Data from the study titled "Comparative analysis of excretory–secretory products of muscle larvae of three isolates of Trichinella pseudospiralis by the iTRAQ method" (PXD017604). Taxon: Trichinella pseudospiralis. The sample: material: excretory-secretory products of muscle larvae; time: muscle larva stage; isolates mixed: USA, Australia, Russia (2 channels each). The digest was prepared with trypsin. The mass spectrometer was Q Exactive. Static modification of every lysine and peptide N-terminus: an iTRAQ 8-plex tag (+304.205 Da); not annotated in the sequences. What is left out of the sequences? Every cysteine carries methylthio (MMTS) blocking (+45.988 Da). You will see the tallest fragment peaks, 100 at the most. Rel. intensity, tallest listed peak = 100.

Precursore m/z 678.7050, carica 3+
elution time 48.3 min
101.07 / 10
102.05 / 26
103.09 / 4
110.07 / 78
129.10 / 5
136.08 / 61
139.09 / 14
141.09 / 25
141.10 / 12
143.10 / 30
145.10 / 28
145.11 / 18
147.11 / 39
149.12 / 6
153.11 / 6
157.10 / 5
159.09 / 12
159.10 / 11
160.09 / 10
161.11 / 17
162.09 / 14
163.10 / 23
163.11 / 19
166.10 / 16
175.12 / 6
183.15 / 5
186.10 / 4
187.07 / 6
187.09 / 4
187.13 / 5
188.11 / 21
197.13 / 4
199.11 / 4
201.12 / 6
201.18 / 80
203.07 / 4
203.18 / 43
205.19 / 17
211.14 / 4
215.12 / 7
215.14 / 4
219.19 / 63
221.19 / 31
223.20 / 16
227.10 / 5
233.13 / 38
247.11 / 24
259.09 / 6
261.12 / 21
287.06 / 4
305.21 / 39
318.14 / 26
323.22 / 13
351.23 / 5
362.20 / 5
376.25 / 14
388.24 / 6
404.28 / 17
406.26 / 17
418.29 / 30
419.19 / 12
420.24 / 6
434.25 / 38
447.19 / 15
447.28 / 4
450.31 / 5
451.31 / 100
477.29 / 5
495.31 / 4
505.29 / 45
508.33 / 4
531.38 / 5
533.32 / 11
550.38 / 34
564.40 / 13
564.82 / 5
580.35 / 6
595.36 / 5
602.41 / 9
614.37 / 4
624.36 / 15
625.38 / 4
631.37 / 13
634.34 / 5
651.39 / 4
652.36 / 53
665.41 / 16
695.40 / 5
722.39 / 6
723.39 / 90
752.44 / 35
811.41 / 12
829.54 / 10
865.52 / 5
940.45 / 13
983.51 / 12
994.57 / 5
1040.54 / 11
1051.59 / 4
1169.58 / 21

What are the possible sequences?
EAFAPYGEISDVK [99%]

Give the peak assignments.
451.31 y1
550.38 y2
665.41 y3
752.44 y4
865.52 y5
994.57 y6
1051.59 y7
434.25 b1
505.29 b2
652.36 b3
723.39 b4
983.51 b6
1040.54 b7
1169.58 b8
634.34 b3-H2O
406.26 a1
477.29 a2
624.36 a3
695.40 a4
318.14 internal-PYG
447.19 internal-PYGE
102.05 immonium E
136.08 immonium Y

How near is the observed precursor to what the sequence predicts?
m/z calculated: 678.7050. Resulting error: 0.0 ppm.